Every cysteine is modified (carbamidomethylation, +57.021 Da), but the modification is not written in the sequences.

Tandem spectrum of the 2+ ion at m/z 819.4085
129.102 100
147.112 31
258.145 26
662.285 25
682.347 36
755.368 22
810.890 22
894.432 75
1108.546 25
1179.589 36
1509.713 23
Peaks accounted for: 147.112 = y1, 894.432 = y8, 1108.546 = y10, 1179.589 = y11, 1509.713 = y14, 755.368 = y14(2+), 129.102 = y1-H2O, 258.145 = y2-NH3, 810.890 = precursor-NH3(2+)
Peptide candidates:
1. KSDQATLPDNTVAQK, carrying a sodium ion in place of a proton (+21.982 Da) at an undetermined site - tentative

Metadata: Derived from Dreissena polymorpha. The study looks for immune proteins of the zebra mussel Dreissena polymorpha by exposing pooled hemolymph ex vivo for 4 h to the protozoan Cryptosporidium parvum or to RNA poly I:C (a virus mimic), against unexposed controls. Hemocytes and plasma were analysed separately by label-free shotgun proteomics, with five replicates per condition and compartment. Enzyme: trypsin. MS instrument: Q Exactive HF.